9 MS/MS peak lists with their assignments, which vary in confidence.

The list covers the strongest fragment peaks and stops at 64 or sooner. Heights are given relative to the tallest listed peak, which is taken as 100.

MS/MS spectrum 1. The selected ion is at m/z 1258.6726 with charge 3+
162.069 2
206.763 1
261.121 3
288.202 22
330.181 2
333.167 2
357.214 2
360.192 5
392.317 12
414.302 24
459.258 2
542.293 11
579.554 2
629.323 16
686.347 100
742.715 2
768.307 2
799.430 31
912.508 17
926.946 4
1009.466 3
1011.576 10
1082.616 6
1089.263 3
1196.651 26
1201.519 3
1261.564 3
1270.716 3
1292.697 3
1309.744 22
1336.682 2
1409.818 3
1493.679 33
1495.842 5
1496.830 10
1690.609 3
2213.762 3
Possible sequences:
1. FSIVMNELSGSDNVPYVVTLLSVINAVILGPEDLR, 90%
Mass error: -0.0 ppm; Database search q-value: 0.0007; Taxon: Homo sapiens; Order not fixed by the main ion series: F1-V14, P15-L21, S22-V23, P31-D33, L34-R35
Peaks accounted for: {"y2": 288.20, "y5": 629.32, "y6": 686.35, "y7": 799.43, "y8": 912.51, "y9": 1011.58, "y10": 1082.62, "y11": 1196.65, "y12": 1309.74, "y14": 1495.84, "b14": 1493.68, "y12-NH3": 1292.70, "b3-H2O": 330.18, "int. PY": 261.12, "int. VPY": 360.19, "int. VPYV": 459.26}

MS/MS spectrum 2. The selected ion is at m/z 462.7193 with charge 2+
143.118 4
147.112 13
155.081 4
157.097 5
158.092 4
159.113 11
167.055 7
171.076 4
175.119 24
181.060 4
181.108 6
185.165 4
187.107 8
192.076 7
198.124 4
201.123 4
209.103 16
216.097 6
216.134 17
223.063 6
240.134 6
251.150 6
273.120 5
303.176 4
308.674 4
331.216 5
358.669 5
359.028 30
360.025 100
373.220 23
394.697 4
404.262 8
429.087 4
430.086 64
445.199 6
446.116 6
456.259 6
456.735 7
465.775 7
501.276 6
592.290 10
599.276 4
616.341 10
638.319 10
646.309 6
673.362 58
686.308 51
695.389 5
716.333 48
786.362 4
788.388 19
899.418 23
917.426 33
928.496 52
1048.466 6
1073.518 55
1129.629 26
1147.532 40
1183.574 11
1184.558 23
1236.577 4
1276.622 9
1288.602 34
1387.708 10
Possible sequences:
1. AHASYYGR, 80%
Peaks accounted for: {"y1": 175.12, "y6": 716.33, "y6(2+)": 358.67, "b2": 209.10, "y1-NH3": 158.09, "a2": 181.11}

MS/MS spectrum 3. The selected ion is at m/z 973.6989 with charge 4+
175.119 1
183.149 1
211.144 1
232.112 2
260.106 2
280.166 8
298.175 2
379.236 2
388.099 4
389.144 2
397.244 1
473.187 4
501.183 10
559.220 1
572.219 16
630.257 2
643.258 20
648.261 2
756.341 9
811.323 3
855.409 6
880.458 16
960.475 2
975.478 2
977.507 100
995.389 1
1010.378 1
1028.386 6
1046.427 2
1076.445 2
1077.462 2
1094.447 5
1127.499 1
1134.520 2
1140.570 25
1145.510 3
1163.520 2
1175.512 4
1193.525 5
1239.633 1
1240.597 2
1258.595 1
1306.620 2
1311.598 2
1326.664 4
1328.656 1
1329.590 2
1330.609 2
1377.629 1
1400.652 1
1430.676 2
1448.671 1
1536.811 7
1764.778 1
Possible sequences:
1. C(cam)VESTAYC(cam)GPPPSINNGDTTSFPLSVYPPGSTVTYR, 90%
Mass error: -2.6 ppm; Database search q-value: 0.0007; Taxon: Homo sapiens; Order not fixed by the main ion series: C1-V2, S4-A6, C8-G9, P10-F22, P23-L24, P29-Y35
Peaks accounted for: {"y1": 175.12, "y8": 880.46, "y9": 977.51, "y10": 1140.57, "y11": 1239.63, "y12": 1326.66, "y14": 1536.81, "b2": 260.11, "b3": 389.14, "b6": 648.26, "b7": 811.32, "b9": 1028.39, "y9-NH3": 960.48, "b5-H2O": 559.22, "b6-H2O": 630.26, "b9-H2O": 1010.38, "a2": 232.11, "int. PL-CO": 183.15, "int. PL": 211.14, "int. PSI-H2O": 280.17, "int. PSI": 298.18, "int. PLSV": 397.24}

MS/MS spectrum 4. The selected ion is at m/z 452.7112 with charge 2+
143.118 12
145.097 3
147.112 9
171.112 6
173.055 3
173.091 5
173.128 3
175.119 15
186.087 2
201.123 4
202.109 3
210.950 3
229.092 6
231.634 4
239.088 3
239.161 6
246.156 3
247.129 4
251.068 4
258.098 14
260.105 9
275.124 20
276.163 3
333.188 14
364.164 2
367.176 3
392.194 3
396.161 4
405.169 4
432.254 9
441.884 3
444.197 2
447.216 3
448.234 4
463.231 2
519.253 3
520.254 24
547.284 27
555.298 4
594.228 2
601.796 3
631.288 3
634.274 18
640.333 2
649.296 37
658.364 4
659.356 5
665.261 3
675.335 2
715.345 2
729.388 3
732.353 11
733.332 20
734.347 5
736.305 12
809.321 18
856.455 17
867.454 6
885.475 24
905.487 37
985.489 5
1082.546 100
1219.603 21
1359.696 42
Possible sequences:
1. GDGQDVSAR, 90%
Mass error: +3.6 ppm; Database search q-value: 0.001; Taxon: Homo sapiens; Order not fixed by the main ion series: G1-D2
Peaks accounted for: {"y1": 175.12, "y2": 246.16, "y3": 333.19, "y4": 432.25, "y5": 547.28, "y6": 675.34, "y7": 732.35, "b2": 173.06, "y7-NH3": 715.35, "parent-NH3(2+)": 444.20}

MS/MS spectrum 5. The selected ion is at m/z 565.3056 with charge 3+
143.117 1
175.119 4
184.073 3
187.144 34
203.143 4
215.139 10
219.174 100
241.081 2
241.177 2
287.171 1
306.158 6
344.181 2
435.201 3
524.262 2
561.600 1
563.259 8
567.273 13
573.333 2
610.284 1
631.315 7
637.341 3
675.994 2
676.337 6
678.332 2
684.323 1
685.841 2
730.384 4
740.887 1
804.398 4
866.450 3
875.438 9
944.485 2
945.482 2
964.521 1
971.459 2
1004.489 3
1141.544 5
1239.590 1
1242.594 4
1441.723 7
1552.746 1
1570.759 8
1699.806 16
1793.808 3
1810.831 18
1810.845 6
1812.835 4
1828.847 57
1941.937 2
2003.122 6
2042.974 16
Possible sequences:
1. RGSSGSVVVDLLYWR, 90%
Mass error: +0.1 ppm; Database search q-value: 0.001; Taxon: Homo sapiens; Order not fixed by the main ion series: R1-G2, S3-V7, V9-D10, Y13-W14
Peaks accounted for: {"y1": 175.12, "y3": 524.26, "y4": 637.34, "y7": 964.52, "y13(2+)": 740.89, "b7": 631.32, "b8": 730.38, "b10": 944.49}

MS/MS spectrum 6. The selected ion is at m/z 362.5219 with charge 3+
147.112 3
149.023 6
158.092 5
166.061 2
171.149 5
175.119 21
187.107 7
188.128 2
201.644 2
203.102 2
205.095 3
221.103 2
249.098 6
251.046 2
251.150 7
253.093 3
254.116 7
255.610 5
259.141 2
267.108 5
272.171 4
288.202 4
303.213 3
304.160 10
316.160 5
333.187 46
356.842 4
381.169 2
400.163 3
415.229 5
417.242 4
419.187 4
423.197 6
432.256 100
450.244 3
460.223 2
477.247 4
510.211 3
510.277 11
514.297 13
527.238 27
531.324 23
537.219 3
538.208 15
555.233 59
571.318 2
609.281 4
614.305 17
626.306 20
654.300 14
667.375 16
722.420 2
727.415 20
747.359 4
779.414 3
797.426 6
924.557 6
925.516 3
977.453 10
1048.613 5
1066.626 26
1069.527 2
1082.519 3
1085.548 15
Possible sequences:
1. C(cam)KEHVVGTR, 99%
Mass error: -0.8 ppm; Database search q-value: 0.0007; Taxon: Homo sapiens; Order not fixed by the main ion series: E3-H4, G7-T8
Peaks accounted for: {"y1": 175.12, "y3": 333.19, "y4": 432.26, "y5": 531.32, "y7": 797.43, "y8": 925.52, "b4": 555.23, "b5": 654.30, "y1-NH3": 158.09, "y2-NH3": 259.14, "y3-NH3": 316.16, "y4-NH3": 415.23, "y5-NH3": 514.30, "y7-H2O": 779.41, "b3-H2O": 400.16, "b4-H2O": 537.22, "b4-NH3": 538.21, "a4": 527.24, "a5": 626.31, "parent-NH3(3+)": 356.84, "parent": 1085.55, "int. EH-H2O": 249.10, "int. EH": 267.11}

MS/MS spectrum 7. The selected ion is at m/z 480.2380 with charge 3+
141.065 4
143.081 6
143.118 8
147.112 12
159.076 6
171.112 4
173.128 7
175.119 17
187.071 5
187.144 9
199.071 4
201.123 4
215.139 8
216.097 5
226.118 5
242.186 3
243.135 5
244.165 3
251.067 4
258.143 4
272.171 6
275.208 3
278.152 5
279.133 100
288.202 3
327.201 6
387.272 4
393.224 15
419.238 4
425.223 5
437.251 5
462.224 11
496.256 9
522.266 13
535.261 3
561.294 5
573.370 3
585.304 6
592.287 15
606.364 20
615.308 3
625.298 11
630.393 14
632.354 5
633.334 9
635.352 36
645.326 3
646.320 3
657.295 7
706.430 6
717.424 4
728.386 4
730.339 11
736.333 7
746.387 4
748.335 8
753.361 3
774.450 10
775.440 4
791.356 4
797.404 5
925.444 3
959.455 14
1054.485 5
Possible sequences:
1. AANKEATQEAFMK, 90%
Mass error: -0.0 ppm; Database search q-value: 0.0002; Taxon: Homo sapiens; Order not fixed by the main ion series: N3-K4
Peaks accounted for: {"y1": 147.11, "y2": 278.15, "y3": 425.22, "y4": 496.26, "y5": 625.30, "y6": 753.36, "y8": 925.44, "y9": 1054.49, "b2": 143.08, "b6": 585.30, "y6-NH3": 736.33}

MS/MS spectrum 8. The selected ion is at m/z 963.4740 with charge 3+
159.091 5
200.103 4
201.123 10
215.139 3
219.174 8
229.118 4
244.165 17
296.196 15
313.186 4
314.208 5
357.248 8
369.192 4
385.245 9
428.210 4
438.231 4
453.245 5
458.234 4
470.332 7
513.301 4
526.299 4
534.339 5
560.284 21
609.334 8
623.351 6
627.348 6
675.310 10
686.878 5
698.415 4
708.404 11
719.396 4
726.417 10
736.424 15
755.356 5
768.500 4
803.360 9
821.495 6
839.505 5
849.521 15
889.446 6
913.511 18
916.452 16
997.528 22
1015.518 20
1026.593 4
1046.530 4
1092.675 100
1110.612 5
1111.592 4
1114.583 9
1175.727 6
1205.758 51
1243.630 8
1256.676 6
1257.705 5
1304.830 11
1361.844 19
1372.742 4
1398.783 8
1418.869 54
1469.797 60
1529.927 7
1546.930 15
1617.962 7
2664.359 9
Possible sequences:
1. TTYFEIFTAGAGTGEVEVVIQDPMGQK, 90%
Mass error: +1.8 ppm; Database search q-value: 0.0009; Taxon: Homo sapiens; Order not fixed by the main ion series: T1-I6, F7-V16, P23-K27
Peaks accounted for: {"y5": 560.28, "y6": 675.31, "y7": 803.36, "y8": 916.45, "y9": 1015.52, "y10": 1114.58, "y11": 1243.63, "b6": 755.36}

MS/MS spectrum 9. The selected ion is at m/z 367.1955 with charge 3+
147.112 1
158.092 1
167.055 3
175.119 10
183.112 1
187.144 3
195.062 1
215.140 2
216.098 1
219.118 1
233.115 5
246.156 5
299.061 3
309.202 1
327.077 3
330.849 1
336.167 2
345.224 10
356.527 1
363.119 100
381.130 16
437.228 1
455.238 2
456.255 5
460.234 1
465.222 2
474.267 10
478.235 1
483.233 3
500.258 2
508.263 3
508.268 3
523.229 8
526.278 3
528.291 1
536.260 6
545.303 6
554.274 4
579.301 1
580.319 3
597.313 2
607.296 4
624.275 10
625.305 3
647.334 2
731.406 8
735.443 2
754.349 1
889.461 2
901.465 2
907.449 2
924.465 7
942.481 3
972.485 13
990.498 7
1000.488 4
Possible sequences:
1. RGPGSAADGRR, 90%
Mass error: +0.4 ppm; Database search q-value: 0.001; Taxon: Homo sapiens; Order not fixed by the main ion series: R1-S5, D8-R10
Peaks accounted for: {"y1": 175.12, "b5": 455.24, "b6": 526.28, "b7": 597.31, "y1-NH3": 158.09, "b5-H2O": 437.23, "b5-H2O(2+)": 219.12, "b6-H2O": 508.26, "b7-H2O": 579.30, "b10-H2O": 907.45}

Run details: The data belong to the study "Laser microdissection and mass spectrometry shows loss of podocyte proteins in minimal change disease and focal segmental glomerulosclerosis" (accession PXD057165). Origin (species): Homo sapiens. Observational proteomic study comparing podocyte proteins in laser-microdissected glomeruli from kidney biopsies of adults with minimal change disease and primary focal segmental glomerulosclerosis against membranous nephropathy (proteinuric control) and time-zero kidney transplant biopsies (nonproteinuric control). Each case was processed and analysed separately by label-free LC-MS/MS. FFPE kidney sections on PEN slides, deparaffinized; glomeruli laser-microdissected; proteins extracted by heating at 98°C in Tris/zwittergent, reduced with TCEP, alkylated with iodoacetamide, digested with trypsin/LysC; label-free LC-MS/MS on Q Exactive. Cleavage enzyme: trypsin. The measurements were made on Q Exactive.